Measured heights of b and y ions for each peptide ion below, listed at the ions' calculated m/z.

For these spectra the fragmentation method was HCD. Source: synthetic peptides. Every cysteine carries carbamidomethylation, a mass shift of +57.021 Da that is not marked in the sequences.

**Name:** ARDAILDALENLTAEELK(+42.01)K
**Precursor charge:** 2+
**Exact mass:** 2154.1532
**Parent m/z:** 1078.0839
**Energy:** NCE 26
n,Product m/z,Abundance,annotation
1,147.113,40,y1
2,228.146,50,b2
3,317.218,729,y2
4,343.172,160,b3
5,414.210,50,b4
6,430.302,400,y3
7,527.294,80,b5
8,559.345,270,y4
9,640.378,70,b6
10,648.351,50,b12(2+)
11,688.388,210,y5
12,755.405,999,b7
13,759.425,90,y6
14,798.915,140,b15(2+)
15,826.442,170,b8
16,860.472,190,y7
17,863.436,190,b16(2+)
18,939.526,70,b9
19,973.556,60,y8
20,1005.031,60,b18(2+)
21,1068.568,240,b10
22,1087.599,140,y9
23,1182.611,60,b11
24,1216.642,150,y10
25,1295.695,190,b12
26,1329.726,160,y11
27,1396.743,90,b13
28,1400.763,500,y12
29,1467.780,70,b14
30,1596.823,190,b15
31,1725.865,150,b16
32,1838.949,190,b17
$$$$

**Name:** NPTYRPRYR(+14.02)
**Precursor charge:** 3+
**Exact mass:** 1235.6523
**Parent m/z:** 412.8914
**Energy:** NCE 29
n,Product m/z,Abundance,annotation
1,189.135,138,y1
2,212.103,103,b2
3,303.180,344,y4(2+)
4,352.198,34,y2
5,462.762,413,y6(2+)
6,513.286,758,y7(2+)
7,561.812,999,y8(2+)
8,605.352,34,y4
$$$$

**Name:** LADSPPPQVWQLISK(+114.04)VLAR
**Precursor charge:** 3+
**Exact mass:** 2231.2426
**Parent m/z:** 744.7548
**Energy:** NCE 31
n,Product m/z,Abundance,annotation
1,175.119,90,y1
2,185.128,410,b2
3,246.156,110,y2
4,300.155,240,b3
5,350.727,10,y5(2+)
6,359.240,80,y3
7,387.187,190,b4
8,394.243,60,y6(2+)
9,450.785,40,y7(2+)
10,458.309,90,y4
11,484.240,60,b5
12,507.327,20,y8(2+)
13,581.293,20,b6
14,664.396,20,y10(2+)
15,700.446,80,y5
16,787.478,350,y6
17,806.404,30,b8
18,826.486,140,y13(2+)
19,875.012,799,y14(2+)
20,900.562,220,y7
21,905.473,60,b9
22,923.539,999,y15(2+)
23,967.055,80,y16(2+)
24,1013.647,160,y8
25,1024.568,20,y17(2+)
26,1060.087,20,y18(2+)
27,1091.552,10,b10
28,1141.705,90,y9
29,1219.611,10,b11
30,1327.784,100,y10
31,1426.853,30,y11
32,1651.964,40,y13
33,1749.017,20,y14
$$$$

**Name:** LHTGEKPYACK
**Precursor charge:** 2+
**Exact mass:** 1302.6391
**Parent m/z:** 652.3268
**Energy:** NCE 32
n,Product m/z,Abundance,annotation
1,147.113,70,y1
2,251.150,999,b2
3,307.143,210,y2
4,352.198,150,b3
5,378.181,70,y3
6,527.255,50,y9(2+)
7,538.262,40,b5
8,541.244,40,y4
9,579.274,40,b10(2+)
10,595.785,280,y10(2+)
11,638.297,330,y5
12,666.357,30,b6
13,766.392,70,y6
14,952.456,230,y8
15,997.510,60,b9
16,1053.503,599,y9
$$$$

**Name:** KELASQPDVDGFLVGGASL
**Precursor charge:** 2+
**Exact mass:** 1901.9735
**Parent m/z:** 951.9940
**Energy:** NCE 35
n,Product m/z,Abundance,annotation
1,132.102,190,y1
2,219.134,999,y2
3,258.145,130,b2
4,290.171,70,y3
5,347.193,40,y4
6,371.229,160,b3
7,404.214,130,y5
8,442.266,210,b4
9,503.282,130,y6
10,529.298,120,b5
11,570.780,140,b11(2+)
12,616.366,50,y7
13,644.314,170,b12(2+)
14,657.357,579,b6
15,700.856,80,b13(2+)
16,754.409,50,b7
17,869.436,170,b8
18,968.505,150,b9
19,1083.532,110,b10
20,1140.553,380,b11
21,1287.622,370,b12
22,1400.706,150,b13
$$$$